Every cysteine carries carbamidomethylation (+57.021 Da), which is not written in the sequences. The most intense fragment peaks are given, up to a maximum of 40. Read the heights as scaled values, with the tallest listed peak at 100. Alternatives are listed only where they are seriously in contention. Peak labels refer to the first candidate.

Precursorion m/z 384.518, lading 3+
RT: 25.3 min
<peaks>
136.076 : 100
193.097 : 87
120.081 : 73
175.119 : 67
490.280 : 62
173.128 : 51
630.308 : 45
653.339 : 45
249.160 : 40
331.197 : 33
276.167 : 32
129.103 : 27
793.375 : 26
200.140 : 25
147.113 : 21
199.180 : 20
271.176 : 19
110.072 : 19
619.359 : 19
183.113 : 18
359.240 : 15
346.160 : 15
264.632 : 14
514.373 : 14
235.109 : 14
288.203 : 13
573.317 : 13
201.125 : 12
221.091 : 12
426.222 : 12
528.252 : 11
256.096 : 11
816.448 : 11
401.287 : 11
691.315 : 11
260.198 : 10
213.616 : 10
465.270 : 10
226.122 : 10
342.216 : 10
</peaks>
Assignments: 136.076 [Y immonium] | 120.081 [F immonium] | 175.119 [y1] | 630.308 [y5] | 793.375 [y6] | 110.072 [H immonium] | 426.222 [y3] | 213.616 [y3^2]
Interpretation: MNLYGFHNR [0.98]
Mods: none
Formula: C51H74N16O13S
Calculated monoisotopic mass: 1150.5342 Da
Bonds covered: 4 of 8
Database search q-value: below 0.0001
Species: Bos taurus
Precursor neutral mass: 1150.532 Da
Residues the ladder does not order: M1-L3, G5-F6, H7-N8

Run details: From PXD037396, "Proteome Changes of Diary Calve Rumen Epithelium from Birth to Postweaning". Species of origin: Bos taurus. Sample details: strain: Holstein; material: rumen epithelium. Digestion enzyme: trypsin. Instrument and fragmentation method: Q Exactive HF, HCD.